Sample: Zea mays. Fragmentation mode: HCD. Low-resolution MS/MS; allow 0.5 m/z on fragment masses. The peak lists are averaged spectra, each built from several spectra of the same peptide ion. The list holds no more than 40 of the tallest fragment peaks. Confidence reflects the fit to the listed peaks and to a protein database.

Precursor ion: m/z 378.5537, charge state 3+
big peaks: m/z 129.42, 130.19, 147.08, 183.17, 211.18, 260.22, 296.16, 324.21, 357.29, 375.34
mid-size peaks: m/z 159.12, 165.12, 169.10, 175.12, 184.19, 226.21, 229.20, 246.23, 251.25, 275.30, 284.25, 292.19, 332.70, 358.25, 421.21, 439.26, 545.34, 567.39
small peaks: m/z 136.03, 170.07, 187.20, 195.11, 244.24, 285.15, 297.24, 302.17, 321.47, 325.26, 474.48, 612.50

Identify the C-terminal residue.
That is lysine (K).

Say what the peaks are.
147.08  y1
260.22  y2
357.29  y3
324.21  b2
439.26  b3
332.70  b5^2
421.21  b3-H2O
296.16  a2
284.25  y5^2 or b4^2
567.39  y5 or b4
159.12  W immonium
358.25  y3 13C

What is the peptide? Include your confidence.
HWDKPIPLK (secure)

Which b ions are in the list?
b2, b3 and b5.

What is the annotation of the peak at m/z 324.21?
That peak, m/z 324.21, is b2: the first 2 residues (HW), charge 1+.